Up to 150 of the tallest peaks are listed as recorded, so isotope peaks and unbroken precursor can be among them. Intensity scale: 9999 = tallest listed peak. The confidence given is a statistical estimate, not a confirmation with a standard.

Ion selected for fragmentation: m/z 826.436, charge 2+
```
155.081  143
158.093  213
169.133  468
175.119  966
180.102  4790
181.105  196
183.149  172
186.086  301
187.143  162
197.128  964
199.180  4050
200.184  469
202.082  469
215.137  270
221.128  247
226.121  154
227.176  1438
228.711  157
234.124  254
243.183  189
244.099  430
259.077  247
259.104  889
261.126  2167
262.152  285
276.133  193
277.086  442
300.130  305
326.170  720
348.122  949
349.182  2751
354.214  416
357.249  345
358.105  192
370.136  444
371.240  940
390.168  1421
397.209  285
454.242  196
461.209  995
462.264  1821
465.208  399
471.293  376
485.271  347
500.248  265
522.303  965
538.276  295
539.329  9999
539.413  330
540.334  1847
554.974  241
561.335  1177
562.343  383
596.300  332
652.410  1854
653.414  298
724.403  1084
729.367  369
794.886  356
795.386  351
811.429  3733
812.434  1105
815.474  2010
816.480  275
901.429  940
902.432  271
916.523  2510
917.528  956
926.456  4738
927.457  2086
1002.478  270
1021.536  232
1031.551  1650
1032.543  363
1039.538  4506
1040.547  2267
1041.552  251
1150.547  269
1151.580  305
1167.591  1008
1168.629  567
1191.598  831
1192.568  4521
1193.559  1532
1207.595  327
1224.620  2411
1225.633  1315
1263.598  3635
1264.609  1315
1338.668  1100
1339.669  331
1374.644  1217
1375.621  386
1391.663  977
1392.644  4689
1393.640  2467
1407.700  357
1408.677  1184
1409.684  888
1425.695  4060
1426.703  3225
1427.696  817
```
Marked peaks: 175.119: y1 +R, 262.152: y2 +S, 349.182: y3 +S, 462.264: y4 +I, 561.335: y5 +V, 724.403: y6 +Y, 811.429: y7 +S, 926.456: y8 +D, 1039.538: y9 +L, 1167.591: y10 +Q, 1224.620: y11 +G, 1338.668: y12 +N, 1425.695: y13 +S, 227.176: b2 +LI, 485.271: b5 +SNG, 158.093: y1-NH3, 397.209: y7-H2O^2, 1021.536: y9-H2O, 1207.595: y11-NH3, 1408.677: y13-NH3, 596.300: b6-NH3, 199.180: a2, 259.104: internal SNG, 300.130: internal NGQ, 200.184: a2 iso1, 562.343: y5 iso1, 812.434: y7 iso1, 927.457: y8 iso1, 1040.547: y9 iso1, 1041.552: y9 iso2, 1225.633: y11 iso1, 1339.669: y12 iso1, 1409.684: y13-NH3 iso1, 1426.703: y13 iso1, 1427.696: y13 iso2
Assignment: LISNGQLDSYVISSR 99%
Chemical formula: C71H118N20O25 | Monoisotopic mass: 1650.8577 Da | Intensity explained: 43% | Protein match: Zn-dependent protease (B9G79_14955, A0A1Z3NDL9) | Residues: 303-317 | Neutral mass: 1650.857 Da | Residues whose order the peaks leave open: none

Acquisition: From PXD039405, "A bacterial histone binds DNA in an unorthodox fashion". Conditions of this sample: organism: Bdellovibrio bacteriovorus; material: cells; extract: whole cell extract; method: Q Exactive, HCD, 120 min gradient. Peptides were generated by digestion with trypsin. The fragmentation method was HCD.